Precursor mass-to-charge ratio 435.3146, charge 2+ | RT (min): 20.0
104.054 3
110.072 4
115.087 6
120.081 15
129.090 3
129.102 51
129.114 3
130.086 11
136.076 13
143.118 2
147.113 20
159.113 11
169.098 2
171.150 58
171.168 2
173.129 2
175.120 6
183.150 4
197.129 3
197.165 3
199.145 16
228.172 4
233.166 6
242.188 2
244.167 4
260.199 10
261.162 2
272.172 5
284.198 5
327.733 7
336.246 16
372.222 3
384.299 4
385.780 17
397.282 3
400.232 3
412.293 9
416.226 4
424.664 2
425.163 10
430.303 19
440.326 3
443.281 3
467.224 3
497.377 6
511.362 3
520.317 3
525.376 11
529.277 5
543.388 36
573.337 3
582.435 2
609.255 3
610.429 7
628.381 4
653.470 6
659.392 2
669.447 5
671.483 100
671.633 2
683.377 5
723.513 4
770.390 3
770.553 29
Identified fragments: {"147.11": "y1", "260.20": "y2", "430.30": "y4", "543.39": "y5", "671.48": "y6", "336.25": "y6^2", "770.55": "y7", "385.78": "y7^2", "199.15": "b2", "440.33": "b4", "610.43": "b6", "723.51": "b7", "129.10": "y1-H2O", "130.09": "y1-NH3", "242.19": "y2-H2O", "412.29": "y4-H2O", "327.73": "y6-NH3^2", "171.15": "a2", "582.44": "a6", "228.17": "internal-VK", "284.20": "internal-IGI", "397.28": "internal-IGIL"}
Top hit: VVKIGILK - 99%
Formula: C42H80N10O9; Theoretical neutral mass: 868.6110 Da; Matched intensity: 69%; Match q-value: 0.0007; Protein match: F420-dependent methylenetetrahydromethanopterin dehydrogenase (mtd, Q6M099); Location: 2-9; Species: Methanococcus maripaludis; Residues the ladder does not order: G5-I6

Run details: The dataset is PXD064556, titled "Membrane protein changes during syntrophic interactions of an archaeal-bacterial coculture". The study covers Nitratidesulfovibrio vulgaris str. Hildenborough and Methanococcus maripaludis S2. Digestion: trypsin. Instrument and fragmentation method: Orbitrap Exploris 480, HCD.